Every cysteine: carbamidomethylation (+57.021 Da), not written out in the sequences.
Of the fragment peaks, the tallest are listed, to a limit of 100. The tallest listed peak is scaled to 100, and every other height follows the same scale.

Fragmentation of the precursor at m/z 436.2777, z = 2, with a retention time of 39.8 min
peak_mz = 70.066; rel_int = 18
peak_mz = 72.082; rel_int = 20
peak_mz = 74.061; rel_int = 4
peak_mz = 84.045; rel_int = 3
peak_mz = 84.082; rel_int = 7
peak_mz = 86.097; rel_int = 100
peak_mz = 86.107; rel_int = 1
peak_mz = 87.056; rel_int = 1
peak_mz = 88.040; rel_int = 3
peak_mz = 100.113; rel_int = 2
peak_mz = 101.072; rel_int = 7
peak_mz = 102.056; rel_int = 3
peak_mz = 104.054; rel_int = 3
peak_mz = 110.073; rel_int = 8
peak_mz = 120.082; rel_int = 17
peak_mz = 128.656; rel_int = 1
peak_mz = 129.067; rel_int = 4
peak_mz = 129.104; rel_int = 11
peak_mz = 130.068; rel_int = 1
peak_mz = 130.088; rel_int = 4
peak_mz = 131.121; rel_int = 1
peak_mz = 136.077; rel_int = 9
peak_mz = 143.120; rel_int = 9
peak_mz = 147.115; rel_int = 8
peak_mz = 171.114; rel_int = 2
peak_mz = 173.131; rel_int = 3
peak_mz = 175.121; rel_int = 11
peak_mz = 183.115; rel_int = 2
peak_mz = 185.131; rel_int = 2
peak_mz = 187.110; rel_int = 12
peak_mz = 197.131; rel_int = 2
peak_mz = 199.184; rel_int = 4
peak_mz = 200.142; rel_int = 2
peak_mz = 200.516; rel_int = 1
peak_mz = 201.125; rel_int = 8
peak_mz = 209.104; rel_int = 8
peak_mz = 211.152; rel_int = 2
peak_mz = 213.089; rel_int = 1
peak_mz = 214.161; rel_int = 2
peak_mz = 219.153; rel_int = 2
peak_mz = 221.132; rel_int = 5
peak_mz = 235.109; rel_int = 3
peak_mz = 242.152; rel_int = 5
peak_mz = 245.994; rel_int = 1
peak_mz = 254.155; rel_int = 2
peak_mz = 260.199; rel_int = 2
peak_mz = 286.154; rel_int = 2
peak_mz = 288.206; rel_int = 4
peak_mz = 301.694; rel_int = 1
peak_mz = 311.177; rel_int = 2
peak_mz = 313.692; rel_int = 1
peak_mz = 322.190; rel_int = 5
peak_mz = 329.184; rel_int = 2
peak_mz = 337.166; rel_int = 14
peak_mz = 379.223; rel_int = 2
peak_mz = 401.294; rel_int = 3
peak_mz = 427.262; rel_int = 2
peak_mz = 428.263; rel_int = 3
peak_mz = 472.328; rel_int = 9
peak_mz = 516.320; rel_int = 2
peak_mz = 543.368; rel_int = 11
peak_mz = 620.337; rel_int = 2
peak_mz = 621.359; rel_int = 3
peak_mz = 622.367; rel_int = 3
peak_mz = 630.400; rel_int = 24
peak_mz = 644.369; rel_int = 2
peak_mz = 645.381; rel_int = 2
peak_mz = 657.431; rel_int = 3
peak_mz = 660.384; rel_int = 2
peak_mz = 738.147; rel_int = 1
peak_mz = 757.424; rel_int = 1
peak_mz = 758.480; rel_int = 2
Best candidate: AGLSAALLR
Chance of being right: 99%
Mods: none; Formula: C38H70N12O11; Precursor error: +13.9 ppm; Matched intensity: 47%; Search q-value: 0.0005; Protein match: Succinate-semialdehyde dehydrogenase, mitochondrial (ALDH5A1, P51649); Measured neutral mass: 870.541 Da; Specificity: one end was not made by the enzyme
Peak assignments: {"86.097": "L/I immonium", "101.072": "a_2", "129.067": "b_2", "143.120": "internal GL-CO", "171.114": "internal GL", "173.131": "internal LS-CO", "175.121": "y_1", "183.115": "internal LS-H2O", "185.131": "internal AL", "201.125": "internal LS", "242.152": "b_3", "288.206": "y_2", "311.177": "b_4-H2O", "329.184": "b_4", "401.294": "y_3", "472.328": "y_4", "543.368": "y_5", "630.400": "y_6"}

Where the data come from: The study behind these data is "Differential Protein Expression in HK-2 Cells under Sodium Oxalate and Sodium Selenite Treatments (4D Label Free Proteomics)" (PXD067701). Material from Homo sapiens was analysed. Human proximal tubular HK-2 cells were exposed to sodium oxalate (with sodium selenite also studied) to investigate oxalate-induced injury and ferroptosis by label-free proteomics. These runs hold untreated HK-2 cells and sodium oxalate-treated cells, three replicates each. Experimental condition: strain: HK-2; material: cells. The protease here was trypsin. These are HCD spectra acquired on Q Exactive.